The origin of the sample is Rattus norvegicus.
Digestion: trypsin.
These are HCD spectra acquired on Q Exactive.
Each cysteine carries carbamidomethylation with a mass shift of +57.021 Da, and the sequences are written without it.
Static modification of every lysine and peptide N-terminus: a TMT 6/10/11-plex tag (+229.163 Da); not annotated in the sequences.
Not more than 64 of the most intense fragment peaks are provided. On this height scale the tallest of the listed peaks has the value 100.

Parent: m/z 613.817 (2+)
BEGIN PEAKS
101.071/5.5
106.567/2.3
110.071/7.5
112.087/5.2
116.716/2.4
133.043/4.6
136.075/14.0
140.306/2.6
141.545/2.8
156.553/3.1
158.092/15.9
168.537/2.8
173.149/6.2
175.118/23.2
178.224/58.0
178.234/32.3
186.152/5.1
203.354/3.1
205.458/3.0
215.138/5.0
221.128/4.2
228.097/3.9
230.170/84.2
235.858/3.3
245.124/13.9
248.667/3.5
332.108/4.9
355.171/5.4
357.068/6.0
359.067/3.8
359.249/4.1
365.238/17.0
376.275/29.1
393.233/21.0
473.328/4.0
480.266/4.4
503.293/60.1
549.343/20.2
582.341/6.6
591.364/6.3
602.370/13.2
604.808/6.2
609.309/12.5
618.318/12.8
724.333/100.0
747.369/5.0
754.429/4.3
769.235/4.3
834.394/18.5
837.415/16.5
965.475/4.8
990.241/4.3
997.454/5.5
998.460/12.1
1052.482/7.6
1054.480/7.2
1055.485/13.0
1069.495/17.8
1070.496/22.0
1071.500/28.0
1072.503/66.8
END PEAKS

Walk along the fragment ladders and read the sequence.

Precursor m/z 613.817 at 2+ works out to 1225.619 Da neutral mass.

y ladder (C-terminus first), start = water + proton (19.018):
y1 175.118: +156.100 = R
y(n) 503.293: +328.175 = residues not identified by this step
y(n) 618.318: +115.025 = D
y(n) 747.369: +129.051 = E
y(n) 834.394: +87.025 = S
Mass difference, last y ion to MH+: 392.23 = Y with the terminal +229.16

The b series goes from the N-terminus, and its starting value is a proton (1.007):
b1 393.233: +392.226 = Y with the terminal +229.16
b2 480.266: +87.033 = S
b3 609.309: +129.043 = E
b4 724.333: +115.024 = D
b5 837.415: +113.082 = L/I
b6 965.475: +128.060 = Q
Gap between the last b ion and the whole peptide (MH+, less water): 243.14 = a gap consistent with R + S

Across the two ladders, b 965.475 to the complement of y 175.118: 87.04 = S

The matched sequence, YSEDIQSR, has a theoretical mass of 1225.614 Da. Note that the steps do not separate L from I.

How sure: high
What each peak is: 101.071 is imm Q, 112.087 is imm R-NH3, 136.075 is imm Y, 158.092 is y1-NH3, 175.118 is y1, 230.170 is cleaved tag, 245.124 is y2-NH3, 332.108 is internal-SED, 365.238 is a1, 393.233 is b1, 480.266 is b2, 503.293 is y4, 604.808 is p-H2O 2+, 609.309 is b3, 618.318 is y5, 724.333 is b4, 747.369 is y6, 834.394 is y7, 837.415 is b5, 965.475 is b6